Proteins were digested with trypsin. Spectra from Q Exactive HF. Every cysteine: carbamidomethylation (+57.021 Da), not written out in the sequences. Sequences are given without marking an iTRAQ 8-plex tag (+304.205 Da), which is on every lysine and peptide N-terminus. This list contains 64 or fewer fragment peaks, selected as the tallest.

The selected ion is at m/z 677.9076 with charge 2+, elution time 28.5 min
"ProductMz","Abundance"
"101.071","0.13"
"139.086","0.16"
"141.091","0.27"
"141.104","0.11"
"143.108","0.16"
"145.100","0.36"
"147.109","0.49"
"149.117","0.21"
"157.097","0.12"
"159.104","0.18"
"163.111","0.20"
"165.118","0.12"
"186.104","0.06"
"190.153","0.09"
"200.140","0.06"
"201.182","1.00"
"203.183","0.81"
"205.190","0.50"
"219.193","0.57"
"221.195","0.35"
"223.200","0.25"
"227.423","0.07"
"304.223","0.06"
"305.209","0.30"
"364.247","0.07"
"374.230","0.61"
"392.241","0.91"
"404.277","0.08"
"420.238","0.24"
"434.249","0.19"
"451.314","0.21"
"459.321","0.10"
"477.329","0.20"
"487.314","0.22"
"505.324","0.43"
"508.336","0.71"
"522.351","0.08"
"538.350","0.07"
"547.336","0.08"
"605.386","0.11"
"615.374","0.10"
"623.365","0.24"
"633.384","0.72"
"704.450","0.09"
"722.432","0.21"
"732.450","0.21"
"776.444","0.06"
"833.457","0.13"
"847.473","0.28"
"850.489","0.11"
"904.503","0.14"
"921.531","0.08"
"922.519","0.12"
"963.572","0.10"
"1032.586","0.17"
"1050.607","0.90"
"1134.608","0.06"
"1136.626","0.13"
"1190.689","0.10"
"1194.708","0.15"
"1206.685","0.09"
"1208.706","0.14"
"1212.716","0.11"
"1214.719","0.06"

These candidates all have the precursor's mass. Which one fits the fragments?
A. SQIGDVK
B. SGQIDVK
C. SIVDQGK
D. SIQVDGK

D, sequence SIQVDGK. Looking at matched b and y ions, we get 6 for A, 4 for B, 8 for C and 12 for D.

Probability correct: 99%
Fragment annotation: 451.31 [y1], 508.34 [y2], 623.37 [y3], 722.43 [y4], 850.49 [y5], 963.57 [y6], 392.24 [b1], 505.32 [b2], 633.38 [b3], 732.45 [b4], 847.47 [b5], 904.50 [b6], 833.46 [y5-17], 487.31 [b2-18], 615.37 [b3-18], 364.25 [a1], 477.33 [a2], 605.39 [a3], 101.07 [imm(Q)], 305.21 [whole tag]